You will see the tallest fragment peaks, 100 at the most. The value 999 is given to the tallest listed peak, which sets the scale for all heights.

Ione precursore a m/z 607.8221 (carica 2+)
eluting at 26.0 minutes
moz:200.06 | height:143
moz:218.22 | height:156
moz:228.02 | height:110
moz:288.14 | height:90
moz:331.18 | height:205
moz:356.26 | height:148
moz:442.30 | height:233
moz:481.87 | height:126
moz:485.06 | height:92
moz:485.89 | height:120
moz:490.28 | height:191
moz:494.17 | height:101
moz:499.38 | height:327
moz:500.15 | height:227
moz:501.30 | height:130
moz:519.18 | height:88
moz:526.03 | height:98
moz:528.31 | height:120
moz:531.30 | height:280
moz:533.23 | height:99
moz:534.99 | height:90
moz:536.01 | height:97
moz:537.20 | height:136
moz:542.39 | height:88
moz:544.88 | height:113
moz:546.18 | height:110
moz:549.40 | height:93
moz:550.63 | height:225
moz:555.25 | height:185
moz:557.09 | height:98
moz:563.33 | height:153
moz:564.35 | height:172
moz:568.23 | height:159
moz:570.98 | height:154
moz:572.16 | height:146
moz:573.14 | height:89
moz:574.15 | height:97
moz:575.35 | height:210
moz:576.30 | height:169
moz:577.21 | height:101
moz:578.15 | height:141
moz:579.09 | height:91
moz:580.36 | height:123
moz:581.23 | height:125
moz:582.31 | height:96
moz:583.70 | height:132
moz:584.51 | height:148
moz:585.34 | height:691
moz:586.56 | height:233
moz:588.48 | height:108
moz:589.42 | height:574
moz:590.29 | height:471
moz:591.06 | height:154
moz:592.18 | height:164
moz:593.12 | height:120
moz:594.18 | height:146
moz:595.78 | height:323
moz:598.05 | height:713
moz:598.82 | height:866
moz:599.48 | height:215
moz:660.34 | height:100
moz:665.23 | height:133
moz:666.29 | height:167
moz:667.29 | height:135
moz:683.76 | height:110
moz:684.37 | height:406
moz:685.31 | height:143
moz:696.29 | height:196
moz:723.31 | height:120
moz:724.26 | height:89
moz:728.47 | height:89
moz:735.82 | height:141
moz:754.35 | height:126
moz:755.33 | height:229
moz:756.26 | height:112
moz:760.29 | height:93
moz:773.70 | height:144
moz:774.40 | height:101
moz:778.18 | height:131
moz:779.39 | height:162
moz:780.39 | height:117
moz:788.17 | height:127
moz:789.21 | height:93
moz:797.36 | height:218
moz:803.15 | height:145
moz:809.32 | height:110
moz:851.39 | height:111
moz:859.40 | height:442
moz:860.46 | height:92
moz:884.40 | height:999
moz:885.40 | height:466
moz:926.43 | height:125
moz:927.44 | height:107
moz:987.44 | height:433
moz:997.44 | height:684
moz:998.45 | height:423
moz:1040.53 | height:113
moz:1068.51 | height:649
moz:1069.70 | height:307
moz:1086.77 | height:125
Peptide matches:
* [+27.9949]-RQELEAELAK - toss-up, 40%
* something else - toss-up, 60%
Precursor neutral mass: 1213.630 Da
Fragment matches:
m/z 218.22: y2
m/z 331.18: y3
m/z 531.30: y5
m/z 660.34: y6
m/z 555.25: b4
m/z 684.37: b5
m/z 755.33: b6
m/z 884.40: b7
m/z 997.44: b8
m/z 499.38: b8^2
m/z 1068.51: b9
m/z 537.20: b4-H2O
m/z 666.29: b5-H2O
m/z 442.30: y4-H2O or b3
m/z 598.82: precursor-H2O^2
m/z 685.31: b5 13C
m/z 756.26: b6 13C
m/z 885.40: b7 13C
m/z 998.45: b8 13C
m/z 1069.70: b9 13C

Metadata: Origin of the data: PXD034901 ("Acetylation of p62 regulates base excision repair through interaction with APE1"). Species: Homo sapiens. Cleaved with trypsin. Instrument: LTQ Orbitrap Elite; fragmentation: CID. MS2 resolution: low (0.5 m/z tolerance).